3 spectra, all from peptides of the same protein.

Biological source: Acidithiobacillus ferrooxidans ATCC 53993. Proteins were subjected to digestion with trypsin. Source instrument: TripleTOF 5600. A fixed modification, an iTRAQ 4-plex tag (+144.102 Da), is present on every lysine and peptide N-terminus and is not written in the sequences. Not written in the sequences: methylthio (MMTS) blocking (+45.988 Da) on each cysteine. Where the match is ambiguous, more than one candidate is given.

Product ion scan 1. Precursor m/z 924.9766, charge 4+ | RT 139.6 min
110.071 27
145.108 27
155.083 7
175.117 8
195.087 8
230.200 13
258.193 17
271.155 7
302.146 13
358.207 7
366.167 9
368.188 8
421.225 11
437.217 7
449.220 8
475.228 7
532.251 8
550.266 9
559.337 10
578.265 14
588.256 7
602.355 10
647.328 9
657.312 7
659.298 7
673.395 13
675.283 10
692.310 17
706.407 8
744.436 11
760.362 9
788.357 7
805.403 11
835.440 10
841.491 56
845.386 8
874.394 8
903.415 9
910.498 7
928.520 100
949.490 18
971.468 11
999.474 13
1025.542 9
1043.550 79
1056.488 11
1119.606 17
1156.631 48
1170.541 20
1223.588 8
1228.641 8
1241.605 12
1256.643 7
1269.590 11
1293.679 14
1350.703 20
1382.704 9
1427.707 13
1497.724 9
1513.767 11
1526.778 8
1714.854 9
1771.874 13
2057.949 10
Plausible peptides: {"LPGFFENLGHGNVINTAGGGSYGHIDSPAAGAVSLR": 0.99}
Assignments:
ion	m/z
y10	928.52
y11	1043.55
y9	841.49
y12	1156.63
imm. H	110.07
intact tag	145.11
y14	1350.70
b7	949.49
b1	258.19
b9	1119.61
y13	1293.68
b12	1427.71
y19	1771.87
a1	230.20
y7	673.40
y15	1513.77
y8	744.44
b4	559.34
y6	602.36
b6	835.44
y11-18	1025.54
y18	1714.85
b13	1526.78
b5	706.41
int GH	195.09
int PGFF	449.22
y1	175.12
b10	1256.64
y10-18	910.50
int PG	155.08
y3-17	358.21

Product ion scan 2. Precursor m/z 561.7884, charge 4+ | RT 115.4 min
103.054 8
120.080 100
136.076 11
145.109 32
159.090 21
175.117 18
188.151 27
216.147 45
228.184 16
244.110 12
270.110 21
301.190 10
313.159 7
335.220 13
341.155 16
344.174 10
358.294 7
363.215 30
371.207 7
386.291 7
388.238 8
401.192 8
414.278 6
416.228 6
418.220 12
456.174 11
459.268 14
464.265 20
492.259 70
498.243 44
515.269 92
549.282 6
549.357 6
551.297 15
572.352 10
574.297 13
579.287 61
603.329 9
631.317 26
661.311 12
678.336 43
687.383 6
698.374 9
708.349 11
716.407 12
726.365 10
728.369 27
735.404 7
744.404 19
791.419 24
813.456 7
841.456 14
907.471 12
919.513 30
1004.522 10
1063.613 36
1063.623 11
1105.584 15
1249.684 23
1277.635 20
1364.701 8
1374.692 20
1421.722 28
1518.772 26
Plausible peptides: {"AFESFPGDADKLYPGWR": 0.99}
Assignments:
ion	m/z
imm. F	120.08
y4	515.27
b3	492.26
b4	579.29
b1	216.15
y4-17	498.24
y5	678.34
y7	1063.61
intact tag	145.11
b2	363.22
y11	1421.72
int PGDADK	728.37
a1	188.15
y12	1518.77
y6	791.42
y9	1249.68
int PGD	270.11
imm. W	159.09
a3	464.27
y1	175.12
a4	551.30
int ADK	459.27
a2	335.22
int DADK	574.30
int GW	244.11
y5-17	661.31
y3	418.22
int PGDAD	456.17
imm. Y	136.08
b5-18	708.35
b5	726.37
int ADKL	572.35
y2-17	344.17
y3-17	401.19
y10	1364.70
int KL-28	358.29
int KL	386.29

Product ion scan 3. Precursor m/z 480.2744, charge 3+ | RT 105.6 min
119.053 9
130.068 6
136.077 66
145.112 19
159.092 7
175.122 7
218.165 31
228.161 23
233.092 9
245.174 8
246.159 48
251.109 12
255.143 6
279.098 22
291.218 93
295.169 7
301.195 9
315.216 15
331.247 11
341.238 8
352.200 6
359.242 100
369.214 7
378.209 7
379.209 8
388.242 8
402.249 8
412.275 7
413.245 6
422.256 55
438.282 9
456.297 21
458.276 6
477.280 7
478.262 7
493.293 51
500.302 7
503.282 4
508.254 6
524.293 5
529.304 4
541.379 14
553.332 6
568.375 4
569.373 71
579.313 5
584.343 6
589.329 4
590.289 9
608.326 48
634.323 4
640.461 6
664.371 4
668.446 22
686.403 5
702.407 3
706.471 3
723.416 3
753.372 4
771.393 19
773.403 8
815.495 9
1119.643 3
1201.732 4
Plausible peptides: {"TIPLVYDAMK": 0.99}
Assignments:
ion	m/z
b2	359.24
y1	291.22
b4	569.37
imm. Y	136.08
y2	422.26
y3	493.29
b1	246.16
y4	608.33
a1	218.17
b5	668.45
int YD	279.10
b3	456.30
intact tag	145.11
y5	771.39
a2	331.25
b3-18	438.28
y5-18	753.37

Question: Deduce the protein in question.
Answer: Ribulose bisphosphate carboxylase (DN052_15030, A0A2W1KBX3).

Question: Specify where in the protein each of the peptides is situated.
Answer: TIPLVYDAMK (207-216), LPGFFENLGHGNVINTAGGGSYGHIDSPAAGAVSLR (376-411), AFESFPGDADKLYPGWR (436-452).

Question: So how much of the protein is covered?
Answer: 63 of 459 residues, which is 14%.